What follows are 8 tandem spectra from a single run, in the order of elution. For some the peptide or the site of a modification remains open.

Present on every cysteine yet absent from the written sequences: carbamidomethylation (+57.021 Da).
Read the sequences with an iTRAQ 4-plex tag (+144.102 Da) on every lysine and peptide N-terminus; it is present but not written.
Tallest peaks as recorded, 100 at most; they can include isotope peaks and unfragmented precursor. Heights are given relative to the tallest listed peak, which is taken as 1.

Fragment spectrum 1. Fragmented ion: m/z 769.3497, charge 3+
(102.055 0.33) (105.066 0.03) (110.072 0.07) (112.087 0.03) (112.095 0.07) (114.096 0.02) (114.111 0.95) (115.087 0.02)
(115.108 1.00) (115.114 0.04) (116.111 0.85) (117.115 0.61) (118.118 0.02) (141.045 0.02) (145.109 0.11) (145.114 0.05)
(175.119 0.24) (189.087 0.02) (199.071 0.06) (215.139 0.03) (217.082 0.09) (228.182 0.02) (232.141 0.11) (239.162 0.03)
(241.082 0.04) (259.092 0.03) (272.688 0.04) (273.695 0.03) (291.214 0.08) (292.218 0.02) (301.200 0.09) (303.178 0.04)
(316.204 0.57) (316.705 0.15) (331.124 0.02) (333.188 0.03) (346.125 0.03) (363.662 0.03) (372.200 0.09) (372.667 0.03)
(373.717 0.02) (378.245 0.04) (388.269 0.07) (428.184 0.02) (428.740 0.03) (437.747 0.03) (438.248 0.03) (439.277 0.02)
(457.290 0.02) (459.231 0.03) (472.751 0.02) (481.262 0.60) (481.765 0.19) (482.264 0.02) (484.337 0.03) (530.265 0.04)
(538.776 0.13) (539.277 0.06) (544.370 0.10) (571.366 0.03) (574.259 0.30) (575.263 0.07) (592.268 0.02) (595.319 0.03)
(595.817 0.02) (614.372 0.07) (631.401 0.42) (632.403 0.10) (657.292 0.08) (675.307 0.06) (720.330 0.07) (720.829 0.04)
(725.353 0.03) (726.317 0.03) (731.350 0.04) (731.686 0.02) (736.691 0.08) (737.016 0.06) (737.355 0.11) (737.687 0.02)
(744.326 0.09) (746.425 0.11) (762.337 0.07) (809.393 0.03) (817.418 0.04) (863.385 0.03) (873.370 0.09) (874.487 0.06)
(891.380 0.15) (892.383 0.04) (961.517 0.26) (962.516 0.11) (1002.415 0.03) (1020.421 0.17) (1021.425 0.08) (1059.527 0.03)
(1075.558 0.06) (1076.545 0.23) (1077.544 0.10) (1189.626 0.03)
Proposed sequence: SASSDTS(+79.97)EELNSQDSPKR
Estimated confidence: weak, 40%
Runners-up: SASSDT(+79.97)SEELNSQDSPKR, very weak, 35%; SAS(+79.97)SDTSEELNSQDSPKR, very weak, 15%; SASS(+79.97)DTSEELNSQDSPKR, very weak, 5%
Localization is not certain.
Organism: Mus musculus
Neutral mass: 2305.027 Da
Explained peaks for the leading candidate: 175.119 -> y1, 544.370 -> y3, 272.688 -> y3 2+, 631.401 -> y4, 316.204 -> y4 2+, 746.425 -> y5, 373.717 -> y5 2+, 874.487 -> y6, 437.747 -> y6 2+, 961.517 -> y7, 481.262 -> y7 2+, 1075.558 -> y8, 232.141 -> b1, 303.178 -> b2, 592.268 -> b5, 614.372 -> y4-NH3, 428.740 -> y6-H2O 2+, 472.751 -> y7-NH3 2+, 372.200 -> b3-H2O, 459.231 -> b4-H2O, 574.259 -> b5-H2O, 675.307 -> b6-H2O, 762.337 -> b7-H3PO4, 891.380 -> b8-H3PO4, 1020.421 -> b9-H3PO4, 736.691 -> prec-H3PO4 3+, 189.087 -> int DT-CO, 199.071 -> int DT-H2O, 217.082 -> int DT, 241.082 -> int EE-H2O, 259.092 -> int EE, 331.124 -> int SQD, 439.277 -> int SPK-H2O, 457.290 -> int SPK, 102.055 -> imm(E), 112.087 -> imm(R-NH3), 145.109 -> cleaved tag, 114.111 -> reporter ion, 115.108 -> reporter ion, 115.114 -> reporter ion, 116.111 -> reporter ion, 117.115 -> reporter ion, 118.118 -> reporter ion 13C, 316.705 -> y4 2+ 13C, 438.248 -> y6 2+ 13C, 481.765 -> y7 2+ 13C, 482.264 -> y7 2+ 13C2, 575.263 -> b5-H2O 13C, 632.403 -> y4 13C, 892.383 -> b8-H3PO4 13C, 962.516 -> y7 13C, 1021.425 -> b9-H3PO4 13C

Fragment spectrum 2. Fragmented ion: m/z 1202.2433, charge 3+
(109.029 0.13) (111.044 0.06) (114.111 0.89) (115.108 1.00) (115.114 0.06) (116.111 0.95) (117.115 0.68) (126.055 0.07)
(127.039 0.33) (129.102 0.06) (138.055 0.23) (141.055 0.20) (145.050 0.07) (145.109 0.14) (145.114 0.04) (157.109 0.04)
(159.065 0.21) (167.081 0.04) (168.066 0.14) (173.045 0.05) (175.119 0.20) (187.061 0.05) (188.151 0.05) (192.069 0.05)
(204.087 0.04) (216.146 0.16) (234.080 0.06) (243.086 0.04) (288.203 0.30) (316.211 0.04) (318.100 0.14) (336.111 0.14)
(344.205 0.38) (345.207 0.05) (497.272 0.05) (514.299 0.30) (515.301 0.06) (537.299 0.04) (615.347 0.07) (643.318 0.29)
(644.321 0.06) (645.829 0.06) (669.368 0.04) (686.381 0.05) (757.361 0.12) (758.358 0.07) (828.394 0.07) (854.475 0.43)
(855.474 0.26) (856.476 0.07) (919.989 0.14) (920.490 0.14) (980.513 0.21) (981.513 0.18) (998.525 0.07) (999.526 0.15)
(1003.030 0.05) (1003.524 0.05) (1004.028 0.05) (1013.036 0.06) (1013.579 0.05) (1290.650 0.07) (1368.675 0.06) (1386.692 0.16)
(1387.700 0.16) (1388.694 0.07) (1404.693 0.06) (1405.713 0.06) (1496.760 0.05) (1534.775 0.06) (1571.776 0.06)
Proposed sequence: AQPSDNAPEKGNKS(+79.97)PSPPPDGS(+79.97)PAATPEIR
Estimated confidence: weak, 50%
Runners-up: AQPSDNAPEKGNKS(+79.97)PS(+79.97)PPPDGSPAATPEIR, very weak, 25%; AQPSDNAPEKGNKSPS(+79.97)PPPDGS(+79.97)PAATPEIR, very weak, 10%
Localization is not certain.
Organism: Mus musculus
Neutral mass: 3603.708 Da
Explained peaks for the leading candidate: 175.119 -> y1, 288.203 -> y2, 514.299 -> y4, 615.347 -> y5, 686.381 -> y6, 854.475 -> y8, 216.146 -> b1, 344.205 -> b2, 643.318 -> b5, 757.361 -> b6, 828.394 -> b7, 157.109 -> y1-H2O, 497.272 -> y4-NH3, 980.513 -> y10-H3PO4, 1386.692 -> y14-H3PO4, 919.989 -> b14-H3PO4 2+, 188.151 -> a1, 316.211 -> a2, 145.109 -> cleaved tag, 114.111 -> reporter ion, 115.108 -> reporter ion, 115.114 -> reporter ion, 116.111 -> reporter ion, 117.115 -> reporter ion, 345.207 -> b2 13C, 515.301 -> y4 13C, 644.321 -> b5 13C, 758.358 -> b6 13C, 855.474 -> y8 13C, 856.476 -> y8 13C2, 920.490 -> b14-H3PO4 2+ 13C, 981.513 -> y10-H3PO4 13C, 1387.700 -> y14-H3PO4 13C, 1388.694 -> y14-H3PO4 13C2

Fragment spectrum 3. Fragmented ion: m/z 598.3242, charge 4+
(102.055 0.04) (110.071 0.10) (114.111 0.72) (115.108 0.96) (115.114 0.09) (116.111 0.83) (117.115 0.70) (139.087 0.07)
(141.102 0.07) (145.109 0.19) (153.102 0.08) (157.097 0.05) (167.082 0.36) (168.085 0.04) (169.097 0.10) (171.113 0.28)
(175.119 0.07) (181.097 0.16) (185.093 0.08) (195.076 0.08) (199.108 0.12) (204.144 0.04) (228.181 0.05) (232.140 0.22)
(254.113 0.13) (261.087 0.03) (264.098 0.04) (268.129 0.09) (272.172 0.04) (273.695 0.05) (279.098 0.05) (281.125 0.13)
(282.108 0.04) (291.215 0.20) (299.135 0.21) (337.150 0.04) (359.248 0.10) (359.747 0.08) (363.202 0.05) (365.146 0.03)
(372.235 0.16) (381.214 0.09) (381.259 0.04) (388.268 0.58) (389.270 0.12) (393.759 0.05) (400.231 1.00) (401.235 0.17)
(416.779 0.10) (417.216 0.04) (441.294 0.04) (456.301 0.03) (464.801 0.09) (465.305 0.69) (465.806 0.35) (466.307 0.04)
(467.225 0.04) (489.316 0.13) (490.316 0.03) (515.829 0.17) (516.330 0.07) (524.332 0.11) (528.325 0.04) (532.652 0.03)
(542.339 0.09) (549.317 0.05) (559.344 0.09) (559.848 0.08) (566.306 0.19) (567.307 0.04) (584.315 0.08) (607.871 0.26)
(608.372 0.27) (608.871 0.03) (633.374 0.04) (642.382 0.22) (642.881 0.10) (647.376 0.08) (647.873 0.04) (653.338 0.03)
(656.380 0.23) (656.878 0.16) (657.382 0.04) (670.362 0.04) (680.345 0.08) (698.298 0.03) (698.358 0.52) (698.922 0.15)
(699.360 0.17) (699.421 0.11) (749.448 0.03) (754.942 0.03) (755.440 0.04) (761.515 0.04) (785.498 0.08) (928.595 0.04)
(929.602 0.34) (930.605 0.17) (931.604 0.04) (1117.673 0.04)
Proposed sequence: SPAPSNPTLS(+79.97)PSTPAKTPK
Estimated confidence: very strong, 99%
Share of listed intensity explained: 83%
Organism: Mus musculus
Neutral mass: 2389.268 Da
Stretches of unproven order: P2-A3, P4-S5, P7-S10
Explained peaks: 291.215 -> y1, 388.268 -> y2, 489.316 -> y3, 761.515 -> y4, 381.259 -> y4 2+, 416.779 -> y5 2+, 929.602 -> y6, 465.305 -> y6 2+, 515.829 -> y7 2+, 1117.673 -> y8, 559.344 -> y8 2+, 607.871 -> y9 2+, 232.140 -> b1, 400.231 -> b3, 584.315 -> b5, 698.358 -> b6, 456.301 -> y6-H2O 2+, 642.382 -> y10-H3PO4 2+, 698.922 -> y11-H3PO4 2+, 749.448 -> y12-H3PO4 2+, 566.306 -> b5-H2O, 680.345 -> b6-H2O, 204.144 -> a1, 372.235 -> a3, 670.362 -> a6, 141.102 -> int PA-CO, 157.097 -> int PS-CO, 167.082 -> int PS-H2O, 169.097 -> int PA, 171.113 -> int PT-CO, 181.097 -> int PT-H2O, 185.093 -> int PS, 199.108 -> int PT, 281.125 -> int PSN-H2O, 299.135 -> int PSN, 441.294 -> int PAK, 467.225 -> int PAPSN, 542.339 -> int TPAK, 145.109 -> cleaved tag, 114.111 -> reporter ion, 115.108 -> reporter ion, 115.114 -> reporter ion, 116.111 -> reporter ion, 117.115 -> reporter ion, 168.085 -> int PS-H2O 13C, 389.270 -> y2 13C, 401.235 -> b3 13C, 465.806 -> y6 2+ 13C, 466.307 -> y6 2+ 13C2, 490.316 -> y3 13C, 516.330 -> y7 2+ 13C, 559.848 -> y8 2+ 13C, 567.307 -> b5-H2O 13C, 608.372 -> y9 2+ 13C, 608.871 -> y9 2+ 13C2, 642.881 -> y10-H3PO4 2+ 13C, 699.360 -> b6 13C, 699.421 -> y11-H3PO4 2+ 13C, 930.605 -> y6 13C, 931.604 -> y6 13C2

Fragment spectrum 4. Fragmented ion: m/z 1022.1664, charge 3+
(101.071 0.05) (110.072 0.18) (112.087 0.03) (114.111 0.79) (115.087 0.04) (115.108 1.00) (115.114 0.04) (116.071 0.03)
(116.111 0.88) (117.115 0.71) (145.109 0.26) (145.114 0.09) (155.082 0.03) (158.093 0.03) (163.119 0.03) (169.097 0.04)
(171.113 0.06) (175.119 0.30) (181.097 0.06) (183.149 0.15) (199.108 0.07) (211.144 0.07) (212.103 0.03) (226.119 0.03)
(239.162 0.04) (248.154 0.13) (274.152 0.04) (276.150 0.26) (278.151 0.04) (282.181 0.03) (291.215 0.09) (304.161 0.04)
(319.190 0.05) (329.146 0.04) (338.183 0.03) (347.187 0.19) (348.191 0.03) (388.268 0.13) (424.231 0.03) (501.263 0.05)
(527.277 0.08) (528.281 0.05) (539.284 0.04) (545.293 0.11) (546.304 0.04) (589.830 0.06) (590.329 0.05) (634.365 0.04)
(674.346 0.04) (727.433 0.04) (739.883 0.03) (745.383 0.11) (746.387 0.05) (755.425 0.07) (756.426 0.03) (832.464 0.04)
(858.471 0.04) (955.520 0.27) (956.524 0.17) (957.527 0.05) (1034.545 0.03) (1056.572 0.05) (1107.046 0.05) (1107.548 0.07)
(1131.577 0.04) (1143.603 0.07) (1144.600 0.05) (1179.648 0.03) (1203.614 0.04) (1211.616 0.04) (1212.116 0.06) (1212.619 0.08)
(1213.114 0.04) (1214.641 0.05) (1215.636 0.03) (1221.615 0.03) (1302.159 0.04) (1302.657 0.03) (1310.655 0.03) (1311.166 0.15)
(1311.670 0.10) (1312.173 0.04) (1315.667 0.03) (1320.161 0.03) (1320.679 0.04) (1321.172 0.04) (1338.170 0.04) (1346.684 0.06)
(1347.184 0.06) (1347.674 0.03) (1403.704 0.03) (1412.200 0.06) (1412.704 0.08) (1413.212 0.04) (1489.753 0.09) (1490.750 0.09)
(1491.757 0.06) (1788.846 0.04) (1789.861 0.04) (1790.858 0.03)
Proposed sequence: MAPTPIPTRS(+79.97)PSDSSTASTPIAEQIER
Estimated confidence: moderate, 70%
Runners-up: MAPTPIPT(+79.97)RSPSDSSTASTPIAEQIER, very weak, 25%
Localization is not certain.
Organism: Mus musculus
Neutral mass: 3063.477 Da
Explained peaks for the leading candidate: 175.119 -> y1, 304.161 -> y2, 674.346 -> y5, 745.383 -> y6, 858.471 -> y7, 955.520 -> y8, 1056.572 -> y9, 1143.603 -> y10, 1214.641 -> y11, 1315.667 -> y12, 1489.753 -> y14, 1788.846 -> y17, 276.150 -> b1, 347.187 -> b2, 545.293 -> b4, 755.425 -> b6, 158.093 -> y1-NH3, 1310.655 -> y25-H3PO4 2+, 527.277 -> b4-H2O, 546.304 -> b9-H2O 2+, 589.830 -> b10-H3PO4 2+, 1211.616 -> b23-H3PO4 2+, 248.154 -> a1, 319.190 -> a2, 727.433 -> a6, 169.097 -> int AP, 171.113 -> int PT-CO, 181.097 -> int PT-H2O, 183.149 -> int PI-CO, 199.108 -> int PT, 211.144 -> int PI, 282.181 -> int PIA, 329.146 -> int AEQ, 539.284 -> int PIAEQ, 101.071 -> imm(Q), 112.087 -> imm(R-NH3), 145.109 -> cleaved tag, 114.111 -> reporter ion, 115.108 -> reporter ion, 115.114 -> reporter ion, 116.111 -> reporter ion, 117.115 -> reporter ion, 348.191 -> b2 13C, 528.281 -> b4-H2O 13C, 590.329 -> b10-H3PO4 2+ 13C, 746.387 -> y6 13C, 756.426 -> b6 13C, 956.524 -> y8 13C, 957.527 -> y8 13C2, 1144.600 -> y10 13C, 1212.116 -> b23-H3PO4 2+ 13C, 1212.619 -> b23-H3PO4 2+ 13C2, 1213.114 -> b23-H3PO4 2+ 13C3, 1215.636 -> y11 13C, 1490.750 -> y14 13C, 1491.757 -> y14 13C2, 1789.861 -> y17 13C, 1790.858 -> y17 13C2

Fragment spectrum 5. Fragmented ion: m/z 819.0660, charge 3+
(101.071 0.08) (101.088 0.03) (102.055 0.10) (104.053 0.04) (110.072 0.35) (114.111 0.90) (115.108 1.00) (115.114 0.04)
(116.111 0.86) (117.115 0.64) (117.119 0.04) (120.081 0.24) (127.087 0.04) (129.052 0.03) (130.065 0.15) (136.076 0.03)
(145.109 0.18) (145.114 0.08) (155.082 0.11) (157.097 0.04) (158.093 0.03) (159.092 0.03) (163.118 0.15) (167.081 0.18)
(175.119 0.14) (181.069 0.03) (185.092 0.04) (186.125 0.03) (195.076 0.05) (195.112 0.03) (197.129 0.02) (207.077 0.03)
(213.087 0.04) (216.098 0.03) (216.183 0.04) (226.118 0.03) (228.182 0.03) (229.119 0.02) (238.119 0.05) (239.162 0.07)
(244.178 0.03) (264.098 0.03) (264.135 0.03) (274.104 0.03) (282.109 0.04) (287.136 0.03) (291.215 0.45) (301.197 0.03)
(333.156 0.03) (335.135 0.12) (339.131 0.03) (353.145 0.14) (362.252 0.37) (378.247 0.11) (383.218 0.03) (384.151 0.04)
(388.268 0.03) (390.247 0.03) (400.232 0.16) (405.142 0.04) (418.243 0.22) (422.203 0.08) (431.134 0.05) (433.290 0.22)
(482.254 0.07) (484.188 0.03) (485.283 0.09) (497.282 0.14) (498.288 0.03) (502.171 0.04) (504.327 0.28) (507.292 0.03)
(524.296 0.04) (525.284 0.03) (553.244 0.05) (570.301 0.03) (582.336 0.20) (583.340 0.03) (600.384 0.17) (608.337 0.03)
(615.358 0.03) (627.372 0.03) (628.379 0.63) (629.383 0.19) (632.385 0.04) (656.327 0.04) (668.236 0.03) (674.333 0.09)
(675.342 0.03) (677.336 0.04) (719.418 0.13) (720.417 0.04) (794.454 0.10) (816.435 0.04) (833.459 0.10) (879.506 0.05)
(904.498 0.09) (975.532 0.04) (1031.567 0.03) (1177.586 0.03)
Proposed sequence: VSSPLPS(+79.97)PSAMSDAANSQAAAK
Estimated confidence: strong, 95%
Share of listed intensity explained: 67%
Organism: Mus musculus
Neutral mass: 2454.176 Da
Stretches of unproven order: P4-L5, P6-M11, S12-D13
Explained peaks: 291.215 -> y1, 362.252 -> y2, 433.290 -> y3, 504.327 -> y4, 632.385 -> y5, 719.418 -> y6, 833.459 -> y7, 904.498 -> y8, 975.532 -> y9, 1177.586 -> y11, 244.178 -> b1, 418.243 -> b3, 628.379 -> b5, 615.358 -> y5-NH3, 816.435 -> y7-NH3, 400.232 -> b3-H2O, 497.282 -> b4-H2O, 794.454 -> b7-H3PO4, 216.183 -> a1, 390.247 -> a3, 600.384 -> a5, 157.097 -> int SP-CO, 167.081 -> int SP-H2O, 185.092 -> int SP, 216.098 -> int SQ, 274.104 -> int SDA, 287.136 -> int SQA, 405.142 -> int AMSD, 101.071 -> imm(Q), 104.053 -> imm(M), 145.109 -> cleaved tag, 114.111 -> reporter ion, 115.108 -> reporter ion, 115.114 -> reporter ion, 116.111 -> reporter ion, 117.115 -> reporter ion, 117.119 -> reporter ion, 498.288 -> b4-H2O 13C, 629.383 -> b5 13C, 720.417 -> y6 13C

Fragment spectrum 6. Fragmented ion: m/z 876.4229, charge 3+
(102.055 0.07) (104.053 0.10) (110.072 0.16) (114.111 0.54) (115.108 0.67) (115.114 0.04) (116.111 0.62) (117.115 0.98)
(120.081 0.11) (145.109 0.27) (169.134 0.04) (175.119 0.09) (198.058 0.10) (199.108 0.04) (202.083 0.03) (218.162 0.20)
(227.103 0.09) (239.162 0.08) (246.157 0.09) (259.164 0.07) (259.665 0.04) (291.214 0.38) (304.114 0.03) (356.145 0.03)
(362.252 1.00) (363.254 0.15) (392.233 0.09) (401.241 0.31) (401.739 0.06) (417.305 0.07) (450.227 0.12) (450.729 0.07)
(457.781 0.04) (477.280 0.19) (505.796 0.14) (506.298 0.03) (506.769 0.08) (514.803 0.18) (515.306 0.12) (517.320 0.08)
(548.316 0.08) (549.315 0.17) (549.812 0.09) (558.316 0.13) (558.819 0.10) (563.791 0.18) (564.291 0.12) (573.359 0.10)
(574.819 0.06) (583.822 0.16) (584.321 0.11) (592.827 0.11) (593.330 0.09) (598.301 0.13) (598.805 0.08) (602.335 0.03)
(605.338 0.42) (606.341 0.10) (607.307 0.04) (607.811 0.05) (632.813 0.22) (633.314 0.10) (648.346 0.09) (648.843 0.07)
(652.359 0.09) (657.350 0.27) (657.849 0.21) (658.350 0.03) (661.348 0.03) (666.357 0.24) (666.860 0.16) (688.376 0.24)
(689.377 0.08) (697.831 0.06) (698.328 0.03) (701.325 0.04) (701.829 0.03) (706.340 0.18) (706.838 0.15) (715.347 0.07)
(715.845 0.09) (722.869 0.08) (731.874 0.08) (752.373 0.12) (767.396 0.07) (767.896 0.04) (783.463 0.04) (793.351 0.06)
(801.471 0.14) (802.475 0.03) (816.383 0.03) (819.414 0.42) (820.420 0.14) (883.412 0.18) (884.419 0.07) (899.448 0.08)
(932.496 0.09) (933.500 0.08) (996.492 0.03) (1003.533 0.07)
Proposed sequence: KSS(+79.97)LDLNSSEMAIMM(+15.99)GADAK
Estimated confidence: strong, 95%
Share of listed intensity explained: 74%
Organism: Mus musculus
Neutral mass: 2626.247 Da
Stretches of unproven order: S2-D5, S9-E10, M11-A12
Explained peaks: 291.214 -> y1, 362.252 -> y2, 477.280 -> y3, 548.316 -> y4, 605.338 -> y5, 752.373 -> y6, 883.412 -> y7, 996.492 -> y8, 417.305 -> b1, 899.448 -> b5, 450.227 -> b5 2+, 506.769 -> b6 2+, 563.791 -> b7 2+, 607.307 -> b8 2+, 715.347 -> b10 2+, 816.383 -> b12 2+, 688.376 -> y6-CH4SO, 819.414 -> y7-CH4SO, 932.496 -> y8-CH4SO, 1003.533 -> y9-CH4SO, 573.359 -> b3-H3PO4, 767.396 -> b4-NH3, 801.471 -> b5-H3PO4, 401.241 -> b5-H3PO4 2+, 457.781 -> b6-H3PO4 2+, 514.803 -> b7-H3PO4 2+, 558.316 -> b8-H3PO4 2+, 598.301 -> b8-H2O 2+, 666.357 -> b10-H3PO4 2+, 706.340 -> b10-H2O 2+, 731.874 -> b11-H3PO4 2+, 202.083 -> int NS, 304.114 -> int SSE, 102.055 -> imm(E), 104.053 -> imm(M), 145.109 -> cleaved tag, 114.111 -> reporter ion, 115.108 -> reporter ion, 115.114 -> reporter ion, 116.111 -> reporter ion, 117.115 -> reporter ion, 363.254 -> y2 13C, 401.739 -> b5-H3PO4 2+ 13C, 450.729 -> b5 2+ 13C, 515.306 -> b7-H3PO4 2+ 13C, 558.819 -> b8-H3PO4 2+ 13C, 564.291 -> b7 2+ 13C, 598.805 -> b8-H2O 2+ 13C, 606.341 -> y5 13C, 607.811 -> b8 2+ 13C, 666.860 -> b10-H3PO4 2+ 13C, 689.377 -> y6-CH4SO 13C, 706.838 -> b10-H2O 2+ 13C, 715.845 -> b10 2+ 13C, 802.475 -> b5-H3PO4 13C, 820.420 -> y7-CH4SO 13C, 884.419 -> y7 13C, 933.500 -> y8-CH4SO 13C

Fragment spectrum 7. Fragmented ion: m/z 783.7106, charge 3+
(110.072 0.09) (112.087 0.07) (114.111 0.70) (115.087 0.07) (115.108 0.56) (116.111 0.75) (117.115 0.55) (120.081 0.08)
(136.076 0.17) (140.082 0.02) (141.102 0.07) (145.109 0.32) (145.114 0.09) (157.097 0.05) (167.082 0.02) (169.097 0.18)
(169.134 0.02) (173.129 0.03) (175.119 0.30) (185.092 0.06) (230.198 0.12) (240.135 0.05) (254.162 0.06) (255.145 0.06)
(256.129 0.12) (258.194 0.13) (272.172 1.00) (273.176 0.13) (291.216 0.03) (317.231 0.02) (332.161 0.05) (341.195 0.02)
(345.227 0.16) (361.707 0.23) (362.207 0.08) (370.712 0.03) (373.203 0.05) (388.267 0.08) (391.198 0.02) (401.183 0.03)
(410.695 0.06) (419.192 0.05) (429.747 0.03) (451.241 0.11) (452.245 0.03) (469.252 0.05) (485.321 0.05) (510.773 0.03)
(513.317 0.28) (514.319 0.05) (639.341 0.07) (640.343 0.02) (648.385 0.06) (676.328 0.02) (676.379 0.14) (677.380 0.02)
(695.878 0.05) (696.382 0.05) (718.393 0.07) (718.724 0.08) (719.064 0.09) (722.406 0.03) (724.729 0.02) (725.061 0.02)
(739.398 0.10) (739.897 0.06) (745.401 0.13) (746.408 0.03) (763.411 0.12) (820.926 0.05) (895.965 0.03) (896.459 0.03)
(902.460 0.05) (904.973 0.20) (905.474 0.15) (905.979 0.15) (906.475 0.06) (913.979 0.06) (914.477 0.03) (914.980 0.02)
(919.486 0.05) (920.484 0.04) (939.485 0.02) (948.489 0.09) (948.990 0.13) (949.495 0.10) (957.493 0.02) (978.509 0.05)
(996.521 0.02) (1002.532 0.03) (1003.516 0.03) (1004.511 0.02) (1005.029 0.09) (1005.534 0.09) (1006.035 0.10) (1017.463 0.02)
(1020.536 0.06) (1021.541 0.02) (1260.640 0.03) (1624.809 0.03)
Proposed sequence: LSPAYSLGSLTGAS(+79.97)PRQS(+79.97)PR
Estimated confidence: very strong, 98%
Share of listed intensity explained: 68%
Organism: Mus musculus
Neutral mass: 2348.110 Da
Stretches of unproven order: P3-A4, L7-S14, P15-S18
Explained peaks: 175.119 -> y1, 272.172 -> y2, 410.695 -> y6 2+, 258.194 -> b1, 345.227 -> b2, 513.317 -> b4, 676.379 -> b5, 763.411 -> b6, 254.162 -> y2-H2O, 255.145 -> y2-NH3, 341.195 -> y3-H3PO4, 469.252 -> y4-H3PO4, 722.406 -> y6-H3PO4, 361.707 -> y6-H3PO4 2+, 1017.463 -> y9-H3PO4, 745.401 -> b6-H2O, 1002.532 -> b9-H2O, 230.198 -> a1, 317.231 -> a2, 485.321 -> a4, 648.385 -> a5, 141.102 -> int PA-CO, 157.097 -> int SP-CO, 167.082 -> int SP-H2O, 169.097 -> int PA, 185.092 -> int SP, 256.129 -> int SPA, 332.161 -> int PAY, 419.192 -> int SPAY, 112.087 -> imm(R-NH3), 136.076 -> imm(Y), 145.109 -> cleaved tag, 114.111 -> reporter ion, 115.108 -> reporter ion, 116.111 -> reporter ion, 117.115 -> reporter ion, 273.176 -> y2 13C, 362.207 -> y6-H3PO4 2+ 13C, 514.319 -> b4 13C, 677.380 -> b5 13C, 746.408 -> b6-H2O 13C

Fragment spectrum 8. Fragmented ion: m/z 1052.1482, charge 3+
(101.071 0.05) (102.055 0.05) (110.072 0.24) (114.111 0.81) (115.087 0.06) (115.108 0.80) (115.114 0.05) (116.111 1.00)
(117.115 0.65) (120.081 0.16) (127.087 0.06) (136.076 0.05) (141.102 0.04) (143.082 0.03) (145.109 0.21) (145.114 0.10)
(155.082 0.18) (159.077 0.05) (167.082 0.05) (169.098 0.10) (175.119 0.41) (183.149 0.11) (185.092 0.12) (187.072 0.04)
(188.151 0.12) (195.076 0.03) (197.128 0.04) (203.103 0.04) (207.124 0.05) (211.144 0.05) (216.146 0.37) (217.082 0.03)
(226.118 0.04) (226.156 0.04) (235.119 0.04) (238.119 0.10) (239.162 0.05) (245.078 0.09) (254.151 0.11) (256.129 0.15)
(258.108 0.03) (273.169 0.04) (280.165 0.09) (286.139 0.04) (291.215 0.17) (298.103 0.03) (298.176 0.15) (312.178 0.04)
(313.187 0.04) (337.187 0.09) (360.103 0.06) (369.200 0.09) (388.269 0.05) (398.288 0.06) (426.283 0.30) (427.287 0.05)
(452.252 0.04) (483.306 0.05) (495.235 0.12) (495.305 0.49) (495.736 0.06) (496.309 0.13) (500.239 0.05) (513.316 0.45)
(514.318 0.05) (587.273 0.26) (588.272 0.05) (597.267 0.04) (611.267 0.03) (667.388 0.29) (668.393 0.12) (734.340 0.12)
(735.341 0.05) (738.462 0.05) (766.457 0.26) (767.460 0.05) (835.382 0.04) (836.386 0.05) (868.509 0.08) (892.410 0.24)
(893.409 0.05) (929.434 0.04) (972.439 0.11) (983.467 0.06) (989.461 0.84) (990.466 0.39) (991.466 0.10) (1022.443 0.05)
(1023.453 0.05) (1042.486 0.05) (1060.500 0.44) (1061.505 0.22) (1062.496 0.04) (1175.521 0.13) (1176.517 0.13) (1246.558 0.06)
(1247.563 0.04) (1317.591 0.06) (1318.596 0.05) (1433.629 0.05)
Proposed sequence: APLSPGVT(+79.97)TTLTDDEDAADAPGTFSMGHR
Estimated confidence: weak, 45%
Runners-up: APLSPGVTT(+79.97)TLTDDEDAADAPGTFSMGHR, very weak, 35%; APLSPGVTTT(+79.97)LTDDEDAADAPGTFSMGHR, very weak, 15%
Localization is not certain.
Organism: Mus musculus
Neutral mass: 3153.423 Da
Explained peaks for the leading candidate: 175.119 -> y1, 312.178 -> y2, 369.200 -> y3, 500.239 -> y4, 587.273 -> y5, 734.340 -> y6, 835.382 -> y7, 892.410 -> y8, 989.461 -> y9, 495.235 -> y9 2+, 1060.500 -> y10, 1175.521 -> y11, 1246.558 -> y12, 1317.591 -> y13, 216.146 -> b1, 426.283 -> b3, 513.316 -> b4, 667.388 -> b6, 766.457 -> b7, 972.439 -> y9-NH3, 1042.486 -> y10-H2O, 495.305 -> b4-H2O, 188.151 -> a1, 398.288 -> a3, 738.462 -> a7, 115.087 -> int AA-CO, 127.087 -> int PG-CO, 141.102 -> int AP-CO, 143.082 -> int AA, 155.082 -> int PG, 159.077 -> int GT, 167.082 -> int SP-H2O, 169.098 -> int AP, 183.149 -> int PL-CO, 185.092 -> int SP, 187.072 -> int DA, 203.103 -> int TT, 211.144 -> int PL, 217.082 -> int TD, 226.118 -> int APG, 238.119 -> int PGT-H2O, 245.078 -> int DE, 254.151 -> int PGV, 256.129 -> int PGT, 258.108 -> int DAA, 280.165 -> int PLS-H2O, 298.176 -> int PLS, 360.103 -> int DDE, 452.252 -> int PLSPG, 102.055 -> imm(E), 110.072 -> imm(H), 120.081 -> imm(F), 145.109 -> cleaved tag, 114.111 -> reporter ion, 115.108 -> reporter ion, 115.114 -> reporter ion, 116.111 -> reporter ion, 117.115 -> reporter ion, 427.287 -> b3 13C, 495.736 -> y9 2+ 13C, 496.309 -> b4-H2O 13C, 514.318 -> b4 13C, 588.272 -> y5 13C, 668.393 -> b6 13C, 735.341 -> y6 13C, 767.460 -> b7 13C, 893.409 -> y8 13C, 990.466 -> y9 13C, 991.466 -> y9 13C2, 1061.505 -> y10 13C, 1176.517 -> y11 13C, 1247.563 -> y12 13C, 1318.596 -> y13 13C

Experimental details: organism=Mus musculus. Recorded for this sample: material: primary astrocytes; extract: singly phosphorylated peptides; fraction: 2. Cleavage enzyme: trypsin. Spectrometer: Q Exactive.